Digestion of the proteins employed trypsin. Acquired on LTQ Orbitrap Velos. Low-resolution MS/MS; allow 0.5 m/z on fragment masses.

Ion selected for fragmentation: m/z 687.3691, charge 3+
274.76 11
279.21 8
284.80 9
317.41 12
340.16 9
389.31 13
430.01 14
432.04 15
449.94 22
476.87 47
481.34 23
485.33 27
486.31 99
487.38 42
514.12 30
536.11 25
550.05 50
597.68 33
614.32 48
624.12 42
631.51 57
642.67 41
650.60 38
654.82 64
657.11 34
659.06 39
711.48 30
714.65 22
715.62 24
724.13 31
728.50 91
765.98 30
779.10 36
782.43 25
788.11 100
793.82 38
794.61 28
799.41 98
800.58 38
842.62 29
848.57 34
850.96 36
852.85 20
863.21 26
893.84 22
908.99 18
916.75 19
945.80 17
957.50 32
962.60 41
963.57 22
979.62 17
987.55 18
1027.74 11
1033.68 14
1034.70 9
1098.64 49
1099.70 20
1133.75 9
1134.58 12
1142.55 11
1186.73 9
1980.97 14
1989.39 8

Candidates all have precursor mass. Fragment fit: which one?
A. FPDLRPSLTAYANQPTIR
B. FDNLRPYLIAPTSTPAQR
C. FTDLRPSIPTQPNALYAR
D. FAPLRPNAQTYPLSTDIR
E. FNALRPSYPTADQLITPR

A, sequence FPDLRPSLTAYANQPTIR.

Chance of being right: 99%
Labelled peaks:
788.11 → b14++
486.31 → y4
799.41 → y7
728.50 → y6
631.51 → b11++
550.05 → b10++
1098.64 → b10
614.32 → y5
487.38 → y4 M+1
624.12 → y11++
962.60 → y8
800.58 → y7 M+1
779.10 → b14-H2O++
850.96 → y15++
957.50 → y17++
724.13 → b13++
514.12 → b9++
782.43 → y7-NH3
963.57 → y8 M+1
1099.70 → b10 M+1
908.99 → y16++
1033.68 → y9
389.31 → y3
1134.58 → y10
1027.74 → b9
1034.70 → y9 M+1